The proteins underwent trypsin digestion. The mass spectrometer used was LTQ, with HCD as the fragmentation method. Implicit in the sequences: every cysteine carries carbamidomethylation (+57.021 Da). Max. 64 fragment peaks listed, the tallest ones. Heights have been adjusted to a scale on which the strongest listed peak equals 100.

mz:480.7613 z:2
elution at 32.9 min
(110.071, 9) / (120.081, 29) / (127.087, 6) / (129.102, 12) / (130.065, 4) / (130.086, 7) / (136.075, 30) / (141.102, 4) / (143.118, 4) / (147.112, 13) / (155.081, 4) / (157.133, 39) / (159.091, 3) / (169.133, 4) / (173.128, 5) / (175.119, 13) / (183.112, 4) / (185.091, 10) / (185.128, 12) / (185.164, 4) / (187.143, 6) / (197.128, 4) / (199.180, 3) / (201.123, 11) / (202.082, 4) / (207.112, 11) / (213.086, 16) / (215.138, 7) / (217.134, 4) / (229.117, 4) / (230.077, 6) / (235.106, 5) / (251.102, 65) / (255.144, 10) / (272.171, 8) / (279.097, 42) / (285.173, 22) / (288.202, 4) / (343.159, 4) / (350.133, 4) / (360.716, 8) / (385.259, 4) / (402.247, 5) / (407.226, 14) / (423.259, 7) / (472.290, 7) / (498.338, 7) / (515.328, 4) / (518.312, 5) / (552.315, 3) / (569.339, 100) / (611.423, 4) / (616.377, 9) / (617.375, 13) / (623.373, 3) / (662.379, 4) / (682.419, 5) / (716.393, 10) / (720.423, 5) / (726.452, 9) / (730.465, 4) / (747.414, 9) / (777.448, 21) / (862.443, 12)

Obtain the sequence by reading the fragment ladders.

The precursor is at m/z 480.7613, its charge is 2+, and its neutral mass is 959.508 Da.

From the C-terminus, the y series, with water plus one proton (19.018) as its origin:
y1 175.119: +156.101 = R
y2 272.171: +97.052 = P
y3 385.259: +113.088 = L/I
y4 472.290: +87.031 = S
y5 569.339: +97.049 = P
y6 682.419: +113.080 = L/I
MH+ exceeds the last y ion by 278.10, corresponding to perhaps D + Y, or F + M (order unknown)

Reading, N- to C-terminus: [278.10]LPSLPR (unresolved stretches are given as masses). I and L are not distinguished.

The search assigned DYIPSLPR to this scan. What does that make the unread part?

278.10: DY, 278.090 by calculation
The peptide's calculated mass is 959.508 Da.

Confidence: 0.99
Ions assigned:
175.119: y1
272.171: y2
385.259: y3
472.290: y4
569.339: y5
285.173: y5^2
682.419: y6
279.097: b2
255.144: y2-NH3
552.315: y5-NH3
251.102: a2
173.128: internal SL-CO
183.112: internal SL-H2O
185.091: internal PS
201.123: internal SL
136.075: imm. Y
Likely also present: YADIIIPR/2 at m/z 480.78, with b2 235.106, b3 350.133, y4 498.338, y5 611.423, y6 726.452